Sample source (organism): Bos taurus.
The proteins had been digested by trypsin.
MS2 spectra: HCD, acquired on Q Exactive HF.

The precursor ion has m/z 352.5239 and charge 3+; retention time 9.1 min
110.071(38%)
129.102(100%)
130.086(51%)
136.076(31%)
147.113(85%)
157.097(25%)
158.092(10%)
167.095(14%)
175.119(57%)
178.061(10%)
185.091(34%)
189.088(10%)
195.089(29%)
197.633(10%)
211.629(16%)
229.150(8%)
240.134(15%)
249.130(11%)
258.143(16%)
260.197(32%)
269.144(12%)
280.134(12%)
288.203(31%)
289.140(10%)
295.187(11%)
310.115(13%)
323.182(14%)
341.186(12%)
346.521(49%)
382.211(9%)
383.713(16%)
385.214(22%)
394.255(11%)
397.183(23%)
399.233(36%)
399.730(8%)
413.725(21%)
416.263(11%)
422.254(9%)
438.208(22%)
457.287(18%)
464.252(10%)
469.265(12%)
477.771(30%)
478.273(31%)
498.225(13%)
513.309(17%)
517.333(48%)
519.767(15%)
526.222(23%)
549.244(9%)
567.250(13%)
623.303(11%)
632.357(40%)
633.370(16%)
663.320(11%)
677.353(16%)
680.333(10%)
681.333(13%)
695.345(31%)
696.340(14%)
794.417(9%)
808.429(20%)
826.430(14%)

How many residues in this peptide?
8 residues.

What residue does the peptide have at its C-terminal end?
R, that is, arginine.

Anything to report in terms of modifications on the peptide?
Modifications to report: none.

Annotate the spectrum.
175.119 [y1+], 288.203 [y2+], 416.263 [y3+], 513.309 [y4+], 399.730 [y6++], 464.252 [y7++], 158.092 [y1-NH3+], 399.233 [y3-NH3+], 397.183 [b3-NH3+], 526.222 [b4-NH3+], 346.521 [p-H2O+++]

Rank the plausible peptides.
1. QEREPQLR (firm, 99%)